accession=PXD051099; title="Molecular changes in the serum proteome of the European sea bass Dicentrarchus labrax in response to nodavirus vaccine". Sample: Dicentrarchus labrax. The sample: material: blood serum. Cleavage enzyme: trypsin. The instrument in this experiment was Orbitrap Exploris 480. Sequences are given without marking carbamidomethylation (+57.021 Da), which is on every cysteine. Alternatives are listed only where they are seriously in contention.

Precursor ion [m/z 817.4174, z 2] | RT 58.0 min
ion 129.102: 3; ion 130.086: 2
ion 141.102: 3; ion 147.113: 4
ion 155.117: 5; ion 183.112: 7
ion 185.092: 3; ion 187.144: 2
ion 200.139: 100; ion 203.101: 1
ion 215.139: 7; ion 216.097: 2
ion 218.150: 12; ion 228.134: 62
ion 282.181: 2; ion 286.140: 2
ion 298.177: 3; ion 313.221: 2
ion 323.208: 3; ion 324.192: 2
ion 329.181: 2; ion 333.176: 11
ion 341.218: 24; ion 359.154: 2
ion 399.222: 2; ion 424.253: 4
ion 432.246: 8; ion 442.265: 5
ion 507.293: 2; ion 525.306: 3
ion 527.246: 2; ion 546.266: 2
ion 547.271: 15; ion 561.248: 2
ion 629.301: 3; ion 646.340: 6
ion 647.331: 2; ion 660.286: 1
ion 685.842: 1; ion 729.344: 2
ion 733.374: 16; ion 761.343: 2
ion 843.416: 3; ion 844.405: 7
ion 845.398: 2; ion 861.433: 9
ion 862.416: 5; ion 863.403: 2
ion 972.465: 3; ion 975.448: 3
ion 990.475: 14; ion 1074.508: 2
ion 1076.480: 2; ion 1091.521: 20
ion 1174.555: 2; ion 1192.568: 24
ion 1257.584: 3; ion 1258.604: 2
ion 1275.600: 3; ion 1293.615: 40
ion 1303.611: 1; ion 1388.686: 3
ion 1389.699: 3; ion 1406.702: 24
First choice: NILTTTEQSVDVDAK (very strong, 99%)
PTMs: none | Mass error: -0.2 ppm | Cleavages seen: 13 of 14 | Source protein: Vitellogenin domain-containing protein (apobb.1, A0A8C4GX89) | Neutral mass: 1632.820 Da
Labelled peaks: a2 (200.139), b2 (228.134), y12 (1293.615), b3 (341.218), y11 (1192.568), y13 (1406.702), y10 (1091.521), y7 (733.374), y5 (547.271), y9 (990.475), y2 (218.150), y3 (333.176), y8 (861.433), y4 (432.246), int(LT) (215.139), y8-17 (844.405), y6 (646.340), b4 (442.265), y1 (147.113), b4-18 (424.253), b5-18 (525.306), y12-18 (1275.600), b3-18 (323.208), int(TT-18) (185.092), y1-18 (129.102), y13-18 13C (1389.699), y8-18 (843.416), y9-18 (972.465), y13-18 (1388.686), b3-17 (324.192), y1-17 (130.086), int(TEQ) (359.154), int(LT-28) (187.144), int(VDA) (286.140), y10^2 (546.266), a3 (313.221), int(QS) (216.097), y11-18 (1174.555), int(TT) (203.101)